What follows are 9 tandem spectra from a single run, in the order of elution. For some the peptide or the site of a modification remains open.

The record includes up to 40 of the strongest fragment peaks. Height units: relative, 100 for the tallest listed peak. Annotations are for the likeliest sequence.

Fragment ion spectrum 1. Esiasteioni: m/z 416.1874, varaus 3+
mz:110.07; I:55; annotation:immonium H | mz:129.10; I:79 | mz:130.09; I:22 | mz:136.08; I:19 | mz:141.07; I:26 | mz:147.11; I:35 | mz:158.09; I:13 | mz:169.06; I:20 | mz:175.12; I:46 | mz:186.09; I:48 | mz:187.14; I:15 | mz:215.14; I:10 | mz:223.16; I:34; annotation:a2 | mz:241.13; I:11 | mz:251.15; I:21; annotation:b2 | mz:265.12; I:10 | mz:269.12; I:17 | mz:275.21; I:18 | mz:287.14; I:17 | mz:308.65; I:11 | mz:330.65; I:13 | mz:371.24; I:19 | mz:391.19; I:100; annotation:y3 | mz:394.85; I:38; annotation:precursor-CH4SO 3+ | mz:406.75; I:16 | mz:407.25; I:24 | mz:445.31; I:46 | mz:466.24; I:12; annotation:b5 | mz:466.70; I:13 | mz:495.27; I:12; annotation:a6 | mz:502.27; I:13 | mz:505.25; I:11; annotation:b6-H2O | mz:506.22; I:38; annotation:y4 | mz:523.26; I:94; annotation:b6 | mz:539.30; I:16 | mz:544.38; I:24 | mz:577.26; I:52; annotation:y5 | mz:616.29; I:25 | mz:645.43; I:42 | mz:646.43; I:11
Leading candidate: HIGTGGM(+15.99)ADTRD (prob. 99%)

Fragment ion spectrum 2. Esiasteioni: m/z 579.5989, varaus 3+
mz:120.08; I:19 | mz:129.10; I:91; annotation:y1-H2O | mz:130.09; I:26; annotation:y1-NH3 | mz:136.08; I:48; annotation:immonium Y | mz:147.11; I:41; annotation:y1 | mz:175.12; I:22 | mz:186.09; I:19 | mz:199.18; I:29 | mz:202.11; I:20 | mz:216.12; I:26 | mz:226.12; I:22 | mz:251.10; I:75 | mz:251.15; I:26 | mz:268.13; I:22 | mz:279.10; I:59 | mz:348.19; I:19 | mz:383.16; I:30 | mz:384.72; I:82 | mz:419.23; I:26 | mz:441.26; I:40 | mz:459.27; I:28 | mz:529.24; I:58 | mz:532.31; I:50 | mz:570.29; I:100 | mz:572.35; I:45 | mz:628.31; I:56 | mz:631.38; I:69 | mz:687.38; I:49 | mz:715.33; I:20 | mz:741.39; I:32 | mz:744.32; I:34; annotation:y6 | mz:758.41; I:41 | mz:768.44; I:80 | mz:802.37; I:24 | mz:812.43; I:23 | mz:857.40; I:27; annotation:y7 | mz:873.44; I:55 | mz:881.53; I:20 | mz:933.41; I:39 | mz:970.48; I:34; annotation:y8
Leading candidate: C(+71.04)SGDYAVLISHDEEK (prob. 35%)

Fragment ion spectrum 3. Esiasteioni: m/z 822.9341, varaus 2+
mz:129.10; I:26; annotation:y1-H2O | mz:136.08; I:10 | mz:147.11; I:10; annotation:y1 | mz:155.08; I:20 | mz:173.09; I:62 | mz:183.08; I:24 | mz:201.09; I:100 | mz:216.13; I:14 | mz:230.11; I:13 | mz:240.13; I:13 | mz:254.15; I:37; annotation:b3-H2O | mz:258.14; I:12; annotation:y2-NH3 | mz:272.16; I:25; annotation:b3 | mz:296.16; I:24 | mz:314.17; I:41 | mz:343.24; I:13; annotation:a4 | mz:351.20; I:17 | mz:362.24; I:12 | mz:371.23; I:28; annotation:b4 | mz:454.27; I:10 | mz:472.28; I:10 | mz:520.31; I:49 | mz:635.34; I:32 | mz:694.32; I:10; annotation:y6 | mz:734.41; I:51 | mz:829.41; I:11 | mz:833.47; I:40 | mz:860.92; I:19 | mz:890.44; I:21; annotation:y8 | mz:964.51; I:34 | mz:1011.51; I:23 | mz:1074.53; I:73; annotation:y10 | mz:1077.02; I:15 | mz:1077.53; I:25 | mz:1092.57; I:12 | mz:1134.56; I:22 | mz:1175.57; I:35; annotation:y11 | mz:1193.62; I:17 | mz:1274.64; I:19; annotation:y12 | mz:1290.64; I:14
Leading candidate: GTLVVTPSPVSGC(+71.04)TQK (prob. 35%)

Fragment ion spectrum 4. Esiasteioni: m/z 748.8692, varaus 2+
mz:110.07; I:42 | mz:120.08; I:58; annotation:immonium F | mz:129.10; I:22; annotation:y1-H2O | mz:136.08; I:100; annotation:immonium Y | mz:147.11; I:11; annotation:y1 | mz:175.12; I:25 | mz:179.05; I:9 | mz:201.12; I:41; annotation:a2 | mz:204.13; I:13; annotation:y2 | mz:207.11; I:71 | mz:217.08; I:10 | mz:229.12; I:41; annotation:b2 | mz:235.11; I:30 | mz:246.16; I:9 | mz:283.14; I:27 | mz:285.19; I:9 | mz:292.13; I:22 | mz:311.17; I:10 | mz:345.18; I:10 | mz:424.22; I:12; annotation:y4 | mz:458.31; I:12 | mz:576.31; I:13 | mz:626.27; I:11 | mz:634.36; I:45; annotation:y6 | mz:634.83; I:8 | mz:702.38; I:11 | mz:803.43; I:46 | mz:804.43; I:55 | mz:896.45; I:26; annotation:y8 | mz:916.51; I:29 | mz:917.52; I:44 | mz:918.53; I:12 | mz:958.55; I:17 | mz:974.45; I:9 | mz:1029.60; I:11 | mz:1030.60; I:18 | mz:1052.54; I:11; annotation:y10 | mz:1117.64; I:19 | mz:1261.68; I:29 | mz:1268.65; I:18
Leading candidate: VETDGVFDPLGYGK (prob. 99%)

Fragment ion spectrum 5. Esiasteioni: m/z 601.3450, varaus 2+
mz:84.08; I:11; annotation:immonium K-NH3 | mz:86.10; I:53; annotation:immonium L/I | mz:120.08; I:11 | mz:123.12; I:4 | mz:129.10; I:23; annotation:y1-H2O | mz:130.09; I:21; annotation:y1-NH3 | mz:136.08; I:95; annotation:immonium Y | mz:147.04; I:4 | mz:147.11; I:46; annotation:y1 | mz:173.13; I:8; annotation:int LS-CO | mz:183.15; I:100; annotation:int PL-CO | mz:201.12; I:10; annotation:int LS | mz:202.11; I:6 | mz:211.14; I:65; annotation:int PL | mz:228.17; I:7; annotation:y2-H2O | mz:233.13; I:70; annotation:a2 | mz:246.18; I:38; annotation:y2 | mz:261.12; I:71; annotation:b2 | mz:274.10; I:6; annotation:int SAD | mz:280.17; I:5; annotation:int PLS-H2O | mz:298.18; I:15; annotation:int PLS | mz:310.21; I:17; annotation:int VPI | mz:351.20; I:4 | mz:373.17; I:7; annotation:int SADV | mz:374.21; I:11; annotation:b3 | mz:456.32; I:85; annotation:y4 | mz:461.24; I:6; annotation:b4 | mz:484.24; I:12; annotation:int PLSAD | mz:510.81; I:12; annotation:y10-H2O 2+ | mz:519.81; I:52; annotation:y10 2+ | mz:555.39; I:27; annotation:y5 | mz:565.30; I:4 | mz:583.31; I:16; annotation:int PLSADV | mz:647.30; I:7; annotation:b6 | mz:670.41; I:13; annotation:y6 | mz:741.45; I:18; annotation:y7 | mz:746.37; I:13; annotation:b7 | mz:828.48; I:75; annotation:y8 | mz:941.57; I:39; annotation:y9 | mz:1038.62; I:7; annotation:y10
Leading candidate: YPLSADVPIVK (prob. 99%)

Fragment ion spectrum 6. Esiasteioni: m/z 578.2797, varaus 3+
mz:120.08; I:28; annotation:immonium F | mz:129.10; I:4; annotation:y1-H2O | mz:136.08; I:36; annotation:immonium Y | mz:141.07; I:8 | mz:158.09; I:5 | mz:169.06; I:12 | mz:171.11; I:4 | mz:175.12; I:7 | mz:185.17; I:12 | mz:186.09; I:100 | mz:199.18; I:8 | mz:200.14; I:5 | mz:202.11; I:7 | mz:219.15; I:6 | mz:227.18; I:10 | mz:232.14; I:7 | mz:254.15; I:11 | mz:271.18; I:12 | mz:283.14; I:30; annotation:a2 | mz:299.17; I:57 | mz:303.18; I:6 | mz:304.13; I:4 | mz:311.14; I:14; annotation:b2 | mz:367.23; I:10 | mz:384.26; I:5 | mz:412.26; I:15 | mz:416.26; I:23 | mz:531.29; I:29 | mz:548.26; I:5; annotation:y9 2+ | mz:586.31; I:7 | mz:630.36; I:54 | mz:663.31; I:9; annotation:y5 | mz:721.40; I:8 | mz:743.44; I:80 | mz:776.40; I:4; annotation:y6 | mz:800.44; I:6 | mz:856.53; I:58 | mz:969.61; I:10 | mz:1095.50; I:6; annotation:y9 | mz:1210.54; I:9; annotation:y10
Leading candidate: YFVLDN(+0.98)GFLSHYEK (prob. 75%)

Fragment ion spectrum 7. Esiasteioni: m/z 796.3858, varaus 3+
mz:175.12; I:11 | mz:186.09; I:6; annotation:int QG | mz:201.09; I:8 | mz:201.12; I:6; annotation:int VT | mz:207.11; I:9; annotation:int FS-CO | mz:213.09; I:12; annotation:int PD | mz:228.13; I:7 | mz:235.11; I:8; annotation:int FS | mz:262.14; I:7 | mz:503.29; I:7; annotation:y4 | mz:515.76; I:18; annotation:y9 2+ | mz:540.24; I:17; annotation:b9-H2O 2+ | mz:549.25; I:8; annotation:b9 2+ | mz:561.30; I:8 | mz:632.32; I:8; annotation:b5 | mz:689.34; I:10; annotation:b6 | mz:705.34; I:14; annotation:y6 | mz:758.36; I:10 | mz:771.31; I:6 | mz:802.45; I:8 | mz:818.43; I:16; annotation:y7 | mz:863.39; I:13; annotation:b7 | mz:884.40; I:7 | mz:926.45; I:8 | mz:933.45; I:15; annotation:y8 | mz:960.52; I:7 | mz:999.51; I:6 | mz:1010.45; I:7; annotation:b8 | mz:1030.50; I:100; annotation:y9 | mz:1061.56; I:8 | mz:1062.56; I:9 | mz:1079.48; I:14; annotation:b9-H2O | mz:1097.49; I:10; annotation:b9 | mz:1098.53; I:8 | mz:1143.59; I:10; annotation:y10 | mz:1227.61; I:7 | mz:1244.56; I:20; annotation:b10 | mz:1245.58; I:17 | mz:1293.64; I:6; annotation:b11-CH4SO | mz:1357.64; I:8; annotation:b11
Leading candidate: M(+15.99)RVTQGC(+71.04)FSFLPDLSDDQIK (prob. 75%)

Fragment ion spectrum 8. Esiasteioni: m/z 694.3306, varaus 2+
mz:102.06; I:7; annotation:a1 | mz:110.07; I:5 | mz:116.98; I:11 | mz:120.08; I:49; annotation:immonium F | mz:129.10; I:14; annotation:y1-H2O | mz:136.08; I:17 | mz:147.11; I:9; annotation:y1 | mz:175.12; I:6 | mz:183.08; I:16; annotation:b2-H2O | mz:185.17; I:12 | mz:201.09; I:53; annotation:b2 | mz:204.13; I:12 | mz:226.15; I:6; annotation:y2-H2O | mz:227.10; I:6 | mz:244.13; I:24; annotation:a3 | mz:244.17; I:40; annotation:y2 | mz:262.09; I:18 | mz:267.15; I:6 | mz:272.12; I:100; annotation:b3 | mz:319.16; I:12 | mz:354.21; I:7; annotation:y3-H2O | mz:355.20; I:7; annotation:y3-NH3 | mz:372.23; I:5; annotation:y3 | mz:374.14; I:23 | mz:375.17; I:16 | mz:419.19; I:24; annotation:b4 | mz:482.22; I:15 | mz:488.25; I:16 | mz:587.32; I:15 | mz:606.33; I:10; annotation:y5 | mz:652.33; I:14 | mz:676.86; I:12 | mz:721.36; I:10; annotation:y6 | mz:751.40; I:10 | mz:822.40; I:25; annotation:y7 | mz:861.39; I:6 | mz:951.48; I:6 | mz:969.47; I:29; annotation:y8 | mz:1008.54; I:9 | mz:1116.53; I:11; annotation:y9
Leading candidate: (+27.99)-TAAFFTDSFQPK (prob. 90%)

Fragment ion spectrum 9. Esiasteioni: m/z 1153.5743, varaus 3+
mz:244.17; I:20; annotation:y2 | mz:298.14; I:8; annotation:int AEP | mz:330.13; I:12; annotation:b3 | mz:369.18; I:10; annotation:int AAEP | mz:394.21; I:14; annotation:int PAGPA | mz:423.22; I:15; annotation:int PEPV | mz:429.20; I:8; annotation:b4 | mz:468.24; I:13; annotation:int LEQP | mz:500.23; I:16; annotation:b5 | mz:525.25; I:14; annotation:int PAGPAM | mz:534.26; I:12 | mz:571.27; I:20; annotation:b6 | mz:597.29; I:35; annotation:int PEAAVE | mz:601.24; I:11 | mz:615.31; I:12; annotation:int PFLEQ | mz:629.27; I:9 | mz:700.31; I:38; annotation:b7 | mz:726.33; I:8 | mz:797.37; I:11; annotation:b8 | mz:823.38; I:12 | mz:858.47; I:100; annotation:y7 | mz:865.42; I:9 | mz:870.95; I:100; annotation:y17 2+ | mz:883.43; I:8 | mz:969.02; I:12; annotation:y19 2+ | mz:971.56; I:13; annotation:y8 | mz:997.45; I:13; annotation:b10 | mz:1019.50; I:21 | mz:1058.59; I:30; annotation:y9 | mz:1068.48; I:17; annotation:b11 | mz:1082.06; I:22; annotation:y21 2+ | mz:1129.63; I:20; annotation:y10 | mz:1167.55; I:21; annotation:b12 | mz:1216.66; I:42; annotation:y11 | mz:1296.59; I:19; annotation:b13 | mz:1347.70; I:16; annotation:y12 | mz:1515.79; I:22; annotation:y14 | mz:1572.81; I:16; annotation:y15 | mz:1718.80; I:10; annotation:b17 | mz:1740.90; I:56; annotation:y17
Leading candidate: AEEVAAEPEAAVEPEPVPAGPAMSASIPFLEQPK (prob. 99%)

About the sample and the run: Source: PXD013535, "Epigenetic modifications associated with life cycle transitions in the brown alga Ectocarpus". Biological source: Ectocarpus siliculosus. Sample details: strain: Ec32; material: histones from isolated nuclei; extract: acid-extracted histones, SDS-PAGE gel band, protease digest. The peptides come from proteins digested with trypsin. Run on Q Exactive HF-X, fragmented with HCD.